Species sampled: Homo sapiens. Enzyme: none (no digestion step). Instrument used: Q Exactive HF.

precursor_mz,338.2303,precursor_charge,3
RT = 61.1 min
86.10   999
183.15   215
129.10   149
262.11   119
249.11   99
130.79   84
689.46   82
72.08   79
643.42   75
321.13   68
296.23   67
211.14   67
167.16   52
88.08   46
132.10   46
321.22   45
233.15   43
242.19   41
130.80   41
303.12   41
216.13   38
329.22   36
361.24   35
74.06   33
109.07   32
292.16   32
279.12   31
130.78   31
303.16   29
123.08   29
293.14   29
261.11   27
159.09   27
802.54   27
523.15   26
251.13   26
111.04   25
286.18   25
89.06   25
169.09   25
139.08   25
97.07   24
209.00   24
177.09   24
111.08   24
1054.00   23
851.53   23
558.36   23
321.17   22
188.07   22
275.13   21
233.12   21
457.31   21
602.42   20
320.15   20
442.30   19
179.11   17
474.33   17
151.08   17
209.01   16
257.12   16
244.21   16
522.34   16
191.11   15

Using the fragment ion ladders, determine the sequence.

Precursor neutral mass is 1011.669 Da (m/z 338.2303, charge state 3+).

y series, C-terminal end first, starting from the mass of water plus a proton (19.018):
y1 132.10: +113.08 = L/I
y2 233.15: +101.05 = T
y3 361.24: +128.09 = K
y4 474.33: +113.09 = L/I
y5 602.42: +128.09 = K
y6 689.46: +87.04 = S
y7 802.54: +113.08 = L/I
Beyond the last y ion, up to the whole peptide (MH+): 210.14 = maybe L/I + P; order not shown

Combined: [210.14]LSKLKTL. These steps give only the mass of each gap. Read L as L or I.

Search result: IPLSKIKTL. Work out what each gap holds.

IP weighs 210.137, for the gap of 210.14.
Calculated mass 1011.669 Da; observed 1011.669 Da.

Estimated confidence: near certain, 99%
Assigned peaks: 74.06 -> imm T, 86.10 -> imm L/I, 132.10 -> y1, 183.15 -> a2, 211.14 -> b2, 216.13 -> int SK, 233.15 -> y2, 242.19 -> int KI, 296.23 -> a3, 329.22 -> int LSK, 361.24 -> y3, 442.30 -> int LSKI, 457.31 -> int SKIK, 474.33 -> y4, 602.42 -> y5, 689.46 -> y6, 802.54 -> y7